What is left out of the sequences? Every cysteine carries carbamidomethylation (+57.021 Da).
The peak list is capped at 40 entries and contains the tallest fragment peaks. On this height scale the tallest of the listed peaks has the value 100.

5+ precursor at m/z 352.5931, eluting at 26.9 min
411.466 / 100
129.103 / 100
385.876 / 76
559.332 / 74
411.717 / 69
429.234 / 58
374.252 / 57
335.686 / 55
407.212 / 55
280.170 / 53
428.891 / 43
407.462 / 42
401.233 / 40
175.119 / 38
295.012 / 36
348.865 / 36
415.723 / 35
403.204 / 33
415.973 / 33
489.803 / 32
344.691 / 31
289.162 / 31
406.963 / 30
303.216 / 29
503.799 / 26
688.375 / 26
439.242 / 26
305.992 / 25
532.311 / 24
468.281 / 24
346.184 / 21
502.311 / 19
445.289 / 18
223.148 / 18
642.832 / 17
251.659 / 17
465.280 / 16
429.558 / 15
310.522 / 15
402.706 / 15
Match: VKETQEDKLEGGAAKR
How sure: 0.99
Could also be: -
Mods: none
Formula: C73H127N23O27
Calculated mass: 1757.9272 Da
Precursor error: +1.1 ppm
Matched intensity: 37%
Species: Homo sapiens
Observed mass: 1757.929 Da
Stretches of unproven order: V1-E6
Interpreted peaks: 175.119 (y1), 223.148 (y4++), 251.659 (y5++), 280.170 (y6++), 303.216 (y2), 310.522 (y9+++), 335.686 (y7-H2O++), 344.691 (y7++), 348.865 (y10+++), 374.252 (y3), 401.233 (y8++), 445.289 (y4), 465.280 (y9++), 502.311 (y5), 559.332 (y6), 642.832 (y12-NH3++), 688.375 (y7)

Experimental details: This sample is of Homo sapiens origin. Protease for the digest: trypsin. Spectra were acquired by HCD fragmentation.